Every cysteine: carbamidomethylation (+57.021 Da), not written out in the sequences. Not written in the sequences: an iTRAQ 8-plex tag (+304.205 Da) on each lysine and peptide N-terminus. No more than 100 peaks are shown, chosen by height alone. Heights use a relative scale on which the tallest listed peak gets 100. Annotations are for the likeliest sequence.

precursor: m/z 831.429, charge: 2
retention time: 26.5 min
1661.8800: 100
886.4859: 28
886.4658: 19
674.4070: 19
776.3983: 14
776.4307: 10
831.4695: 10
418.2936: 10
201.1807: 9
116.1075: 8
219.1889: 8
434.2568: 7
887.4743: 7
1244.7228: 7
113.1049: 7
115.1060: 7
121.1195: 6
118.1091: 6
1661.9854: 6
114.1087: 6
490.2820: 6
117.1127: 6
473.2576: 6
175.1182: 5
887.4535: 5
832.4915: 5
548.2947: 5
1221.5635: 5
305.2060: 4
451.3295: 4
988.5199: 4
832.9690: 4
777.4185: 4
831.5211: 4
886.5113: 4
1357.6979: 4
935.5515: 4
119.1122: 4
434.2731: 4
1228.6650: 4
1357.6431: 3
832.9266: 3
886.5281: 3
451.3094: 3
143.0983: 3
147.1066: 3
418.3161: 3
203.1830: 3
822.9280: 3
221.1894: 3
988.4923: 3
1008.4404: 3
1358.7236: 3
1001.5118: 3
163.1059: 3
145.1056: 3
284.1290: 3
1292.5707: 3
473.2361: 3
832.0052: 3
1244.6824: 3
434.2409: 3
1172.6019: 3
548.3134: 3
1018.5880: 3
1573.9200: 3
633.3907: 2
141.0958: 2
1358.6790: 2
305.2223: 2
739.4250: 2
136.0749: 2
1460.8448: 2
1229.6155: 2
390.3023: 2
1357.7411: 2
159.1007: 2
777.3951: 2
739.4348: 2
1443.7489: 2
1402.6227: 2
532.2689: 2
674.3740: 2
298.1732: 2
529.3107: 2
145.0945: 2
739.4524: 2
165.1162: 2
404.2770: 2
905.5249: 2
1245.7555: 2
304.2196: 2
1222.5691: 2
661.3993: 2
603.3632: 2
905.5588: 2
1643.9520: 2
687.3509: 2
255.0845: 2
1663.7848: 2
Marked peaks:
mz,ion
175.12,y1 +R
490.28,y4 +PFA
603.36,y5 +L
674.41,y6 +A
886.49,y8 +PD
1001.51,y9 +D
434.26,b1 +E
548.29,b2 +N
776.40,b4 +ID
988.49,b6 +PD
1172.60,b8 +AL
473.26,y4-17
633.39,a3
822.93,prec-17(2+)
1661.88,prec
113.10,reporter
114.11,reporter
115.11,reporter
116.11,reporter
117.11,reporter
118.11,reporter
119.11,reporter
121.12,reporter
777.40,b4+i
Interpretation: ENIDPDALPFAR
Est. probability: 99%
Calculated monoisotopic mass: 1660.8727 Da
Intensity explained: 48%
Bonds covered: 8 of 11

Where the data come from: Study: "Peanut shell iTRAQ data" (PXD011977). The sample under study is from Arachis hypogaea. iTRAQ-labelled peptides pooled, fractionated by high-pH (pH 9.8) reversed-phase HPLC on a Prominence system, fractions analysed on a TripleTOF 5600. The peptides come from proteins digested with trypsin. Instrument for these spectra: TripleTOF 5600.